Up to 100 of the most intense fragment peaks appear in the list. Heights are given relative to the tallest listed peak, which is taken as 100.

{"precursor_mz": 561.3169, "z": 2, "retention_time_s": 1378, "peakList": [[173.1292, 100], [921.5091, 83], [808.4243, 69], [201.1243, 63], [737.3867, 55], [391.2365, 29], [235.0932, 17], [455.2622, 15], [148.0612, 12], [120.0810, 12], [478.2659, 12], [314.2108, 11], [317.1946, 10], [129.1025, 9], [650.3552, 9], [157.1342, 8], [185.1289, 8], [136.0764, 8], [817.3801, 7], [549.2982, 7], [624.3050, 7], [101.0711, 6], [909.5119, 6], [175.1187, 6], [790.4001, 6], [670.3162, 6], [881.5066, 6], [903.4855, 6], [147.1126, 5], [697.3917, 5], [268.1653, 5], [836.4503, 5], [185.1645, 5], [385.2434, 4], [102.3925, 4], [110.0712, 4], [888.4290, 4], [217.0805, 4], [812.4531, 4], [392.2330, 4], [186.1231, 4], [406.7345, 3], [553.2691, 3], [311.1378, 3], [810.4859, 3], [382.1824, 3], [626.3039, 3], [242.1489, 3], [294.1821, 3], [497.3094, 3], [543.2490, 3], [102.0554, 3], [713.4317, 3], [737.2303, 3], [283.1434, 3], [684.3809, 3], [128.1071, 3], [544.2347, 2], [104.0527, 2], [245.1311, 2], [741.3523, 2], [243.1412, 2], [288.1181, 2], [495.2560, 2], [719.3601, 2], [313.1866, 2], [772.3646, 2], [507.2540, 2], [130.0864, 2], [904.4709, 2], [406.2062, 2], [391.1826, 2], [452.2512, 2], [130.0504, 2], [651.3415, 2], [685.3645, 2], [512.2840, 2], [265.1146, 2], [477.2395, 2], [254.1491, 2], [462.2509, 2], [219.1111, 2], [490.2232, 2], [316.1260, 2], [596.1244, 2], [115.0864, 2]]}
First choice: TVIASTASPFK [moderate] / TVLASTASPFK [very weak]
Mass alone cannot separate the I and L versions.
Measured neutral mass: 1120.619 Da
Peak labels (best match):
mz,ion
173.13,a2+
921.51,y9+
808.42,y8+
201.12,b2+
737.39,y7+
391.24,y3+
120.08,immonium F
478.27,y4+
314.21,b3+
129.10,y1-H2O+
650.36,y6+
157.13,internal IA-CO
185.13,internal IA
549.30,y5+
147.11,y1+
385.24,b4+
294.18,y2+
245.13,internal PF
130.09,y1-NH3+
904.47,y9-NH3+
452.25,y9-H2O++

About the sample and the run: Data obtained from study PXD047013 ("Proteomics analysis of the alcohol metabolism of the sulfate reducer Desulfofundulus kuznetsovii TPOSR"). The sample was prepared from Desulfofundulus sp. TPOSR. The sample: strain: TPOSR (DSM 110707); genome: GCF_011393055.1; material: cells; treatment: lactate (20 mM) as electron donor; time: mid-exponential phase. Proteins were digested with trypsin. Mass spectrometer Orbitrap Exploris 480, fragmentation HCD.